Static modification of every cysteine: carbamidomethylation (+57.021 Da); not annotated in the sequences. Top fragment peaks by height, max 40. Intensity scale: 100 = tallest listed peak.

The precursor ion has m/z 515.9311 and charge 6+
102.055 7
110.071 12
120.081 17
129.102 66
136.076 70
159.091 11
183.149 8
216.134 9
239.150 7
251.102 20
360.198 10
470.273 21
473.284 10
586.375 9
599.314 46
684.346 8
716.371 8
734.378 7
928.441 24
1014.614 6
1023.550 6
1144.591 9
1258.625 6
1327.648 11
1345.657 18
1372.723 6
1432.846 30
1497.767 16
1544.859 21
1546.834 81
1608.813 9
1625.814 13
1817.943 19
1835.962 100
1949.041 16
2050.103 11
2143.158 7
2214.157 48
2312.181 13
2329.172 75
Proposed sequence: VRVDEYDYSKPIQGQQKKPFGEHWR
How sure: 0.90
Precursor error: -1.4 ppm
Matched intensity: 59%
Bonds covered: 8 of 24
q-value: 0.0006
From protein: Succinate dehydrogenase [ubiquinone] flavoprotein subunit, mitochondrial (Sdha, Q8K2B3)
Residues: 599-623
Residues the ladder does not order: V1-D4, Y8-K10, P11-I12, G14-K18, P19-R25
Annotated peaks:
Imm-E: 102.06
Imm-H: 110.07
b2-NH3 2+: 120.08
Imm-Y: 136.08
Imm-W: 159.09
int SK: 216.13
b2-NH3: 239.15
int YS: 251.10
b4: 470.27
b5: 599.31
y7: 928.44
y12: 1497.77
y13-NH3: 1608.81
y13: 1625.81
y15-H2O: 1817.94
y15: 1835.96
y18: 2214.16
y19: 2329.17

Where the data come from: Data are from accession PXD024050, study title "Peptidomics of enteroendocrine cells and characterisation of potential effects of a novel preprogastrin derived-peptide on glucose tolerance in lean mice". Sample origin: Mus musculus. FACS-sorted cells or tissue homogenised in 6 M guanidine HCl, 80% acetonitrile precipitation, HLB µElution SPE, reduction and alkylation; nano-flow LC-MS/MS on Q Exactive Plus, data-dependent acquisition, PEAKS identification. Digest: trypsin.